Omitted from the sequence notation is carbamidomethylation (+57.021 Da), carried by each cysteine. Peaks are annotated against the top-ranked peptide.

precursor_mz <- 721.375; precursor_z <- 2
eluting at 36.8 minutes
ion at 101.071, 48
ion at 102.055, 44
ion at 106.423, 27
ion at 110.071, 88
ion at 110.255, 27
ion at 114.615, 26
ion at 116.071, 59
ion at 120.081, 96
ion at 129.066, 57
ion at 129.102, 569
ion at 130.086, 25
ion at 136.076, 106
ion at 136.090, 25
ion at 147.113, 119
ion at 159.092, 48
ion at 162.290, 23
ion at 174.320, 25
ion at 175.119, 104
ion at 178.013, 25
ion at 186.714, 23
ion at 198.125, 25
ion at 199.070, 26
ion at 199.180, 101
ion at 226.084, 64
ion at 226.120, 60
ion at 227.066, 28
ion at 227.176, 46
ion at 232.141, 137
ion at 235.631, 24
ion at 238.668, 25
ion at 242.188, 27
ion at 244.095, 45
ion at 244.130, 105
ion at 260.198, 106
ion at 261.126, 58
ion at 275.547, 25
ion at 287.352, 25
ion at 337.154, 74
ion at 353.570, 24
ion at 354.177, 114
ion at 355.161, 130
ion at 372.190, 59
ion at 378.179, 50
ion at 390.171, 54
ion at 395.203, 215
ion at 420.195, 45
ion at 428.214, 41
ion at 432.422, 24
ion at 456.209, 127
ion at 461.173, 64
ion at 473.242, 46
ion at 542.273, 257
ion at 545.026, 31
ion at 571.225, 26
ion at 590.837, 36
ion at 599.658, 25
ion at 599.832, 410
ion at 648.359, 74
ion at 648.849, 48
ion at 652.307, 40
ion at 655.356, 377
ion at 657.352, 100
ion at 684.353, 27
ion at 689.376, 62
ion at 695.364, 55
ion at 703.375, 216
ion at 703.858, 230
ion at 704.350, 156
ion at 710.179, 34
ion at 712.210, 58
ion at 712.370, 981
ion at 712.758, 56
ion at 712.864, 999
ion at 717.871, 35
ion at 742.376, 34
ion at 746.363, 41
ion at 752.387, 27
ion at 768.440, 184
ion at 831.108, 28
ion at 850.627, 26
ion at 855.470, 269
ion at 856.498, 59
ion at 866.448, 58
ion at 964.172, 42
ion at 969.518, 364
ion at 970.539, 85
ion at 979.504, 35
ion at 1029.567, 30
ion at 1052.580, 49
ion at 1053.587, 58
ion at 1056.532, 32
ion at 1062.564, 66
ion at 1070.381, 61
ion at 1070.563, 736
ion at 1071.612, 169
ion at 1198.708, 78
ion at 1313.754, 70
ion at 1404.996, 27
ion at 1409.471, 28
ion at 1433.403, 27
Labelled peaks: 101.071 is a1, 120.081 is Imm-F, 136.076 is Imm-Y, 175.119 is y1, 199.180 is internal IL-28, 226.084 is b2-18, 227.066 is b2-17, 227.176 is internal IL, 232.141 is y2, 244.095 is b2, 244.130 is internal N[+0.9840]K, 354.177 is b3-18, 355.161 is b3-17, 372.190 is b3, 378.179 is y3-17, 395.203 is y3, 456.209 is b4-17, 473.242 is b4, 542.273 is y4, 599.832 is y10^2, 655.356 is y5, 657.352 is y11^2, 712.370 is precursor-18^2, 712.864 is precursor-17^2, 768.440 is y6, 855.470 is y7, 969.518 is y8, 1070.563 is y9
Proposed sequence: QN[+0.9840]KTNSILFYGR
Certainty: 99%
Could also be: n/a
Share of listed intensity explained: 60% | Bonds covered: 11 of 11 | Precursor neutral mass: 1440.735 Da | Residues the ladder does not order: none

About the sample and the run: Taxon: Homo sapiens. The peptides result from digestion with trypsin. MS2 fragmentation method: HCD.